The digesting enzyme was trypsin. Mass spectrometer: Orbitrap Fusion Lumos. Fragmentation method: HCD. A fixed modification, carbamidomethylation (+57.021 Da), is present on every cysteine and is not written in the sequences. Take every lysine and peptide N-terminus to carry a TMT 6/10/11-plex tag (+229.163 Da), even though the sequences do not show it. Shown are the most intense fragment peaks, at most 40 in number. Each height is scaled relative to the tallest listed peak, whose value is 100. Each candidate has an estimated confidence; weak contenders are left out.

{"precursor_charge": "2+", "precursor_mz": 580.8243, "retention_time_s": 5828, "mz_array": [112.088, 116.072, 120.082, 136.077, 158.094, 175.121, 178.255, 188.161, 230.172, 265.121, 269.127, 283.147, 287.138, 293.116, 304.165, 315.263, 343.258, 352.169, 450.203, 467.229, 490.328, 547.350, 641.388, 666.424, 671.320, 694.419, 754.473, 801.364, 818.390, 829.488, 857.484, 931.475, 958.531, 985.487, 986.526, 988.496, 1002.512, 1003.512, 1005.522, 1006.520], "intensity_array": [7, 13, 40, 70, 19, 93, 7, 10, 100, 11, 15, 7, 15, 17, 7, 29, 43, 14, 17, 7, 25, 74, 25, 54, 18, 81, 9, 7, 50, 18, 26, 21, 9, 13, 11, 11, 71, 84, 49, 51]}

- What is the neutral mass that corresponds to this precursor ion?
  1159.634 Da, which is the difference m/z − 1.00728 multiplied by 2.

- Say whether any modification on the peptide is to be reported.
  No, there is none to report.

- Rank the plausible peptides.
  1. LFGFYER (99%)

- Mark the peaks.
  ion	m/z
y1	175.121
y2	304.165
y3	467.229
y5	671.320
y6	818.390
b1	343.258
b2	490.328
b3	547.350
b4	694.419
b5	857.484
b6	986.526
y1-NH3	158.094
y2-NH3	287.138
y3-NH3	450.203
y6-NH3	801.364
a1	315.263
a4	666.424
a5	829.488
a6	958.531
internal YE-CO	265.121
internal YE	293.116
internal FGF	352.169
imm R-NH3	112.088
imm F	120.082
imm Y	136.077
intact tag	230.172

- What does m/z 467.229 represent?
  m/z 467.229 is due to y3, that is, the last 3 residues (YER), charge 1+.

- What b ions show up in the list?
  b1, b2, b3, b4, b5 and b6.

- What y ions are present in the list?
  y1, y2, y3, y5 and y6.

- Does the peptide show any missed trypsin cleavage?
  The peptide contains none.